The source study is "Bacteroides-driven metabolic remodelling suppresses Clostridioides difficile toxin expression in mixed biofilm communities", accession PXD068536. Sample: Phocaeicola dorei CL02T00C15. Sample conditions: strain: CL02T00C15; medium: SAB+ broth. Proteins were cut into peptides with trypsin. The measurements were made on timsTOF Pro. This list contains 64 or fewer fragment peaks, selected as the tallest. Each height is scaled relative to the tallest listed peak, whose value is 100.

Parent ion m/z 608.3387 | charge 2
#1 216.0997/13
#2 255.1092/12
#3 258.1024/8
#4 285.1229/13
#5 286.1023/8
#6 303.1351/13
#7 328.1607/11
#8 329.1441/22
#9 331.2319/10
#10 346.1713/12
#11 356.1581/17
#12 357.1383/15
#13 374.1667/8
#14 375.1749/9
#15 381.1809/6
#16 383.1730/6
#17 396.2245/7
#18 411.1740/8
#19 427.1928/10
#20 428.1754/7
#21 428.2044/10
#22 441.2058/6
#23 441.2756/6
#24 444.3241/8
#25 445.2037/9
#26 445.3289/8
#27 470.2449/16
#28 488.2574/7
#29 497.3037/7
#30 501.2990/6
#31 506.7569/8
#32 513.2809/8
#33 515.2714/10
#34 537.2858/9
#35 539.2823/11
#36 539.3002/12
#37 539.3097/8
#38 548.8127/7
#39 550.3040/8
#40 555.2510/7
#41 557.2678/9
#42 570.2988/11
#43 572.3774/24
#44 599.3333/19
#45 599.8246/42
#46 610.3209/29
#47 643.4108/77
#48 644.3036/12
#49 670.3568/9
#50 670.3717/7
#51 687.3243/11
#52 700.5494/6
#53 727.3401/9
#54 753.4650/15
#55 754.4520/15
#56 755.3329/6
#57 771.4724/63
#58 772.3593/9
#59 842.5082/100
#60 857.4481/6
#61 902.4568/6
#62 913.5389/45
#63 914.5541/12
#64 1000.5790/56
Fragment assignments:
y3 331.2319
y4 444.3241
y5 572.3774
y6 643.4108
y7 771.4724
y8 842.5082
y9 913.5389
y10 1000.5790
b2 216.0997
b3 303.1351
b4 374.1667
b5 445.2037
b7 644.3036
b8 772.3593
y7-NH3 754.4520
y11-H2O++ 548.8127
b3-H2O 285.1229
b3-NH3 286.1023
b4-H2O 356.1581
b4-NH3 357.1383
b5-H2O 427.1928
b5-NH3 428.1754
b6-H2O 555.2510
b8-NH3 755.3329
a4 346.1713
parent-H2O++ 599.3333
parent-NH3++ 599.8246
QAQ internal 328.1607
Candidates: {"TNSAAQAQILAK": 0.99}
Precursor mass error: +0.8 ppm | Matched intensity: 65% | Bond coverage: 8 of 11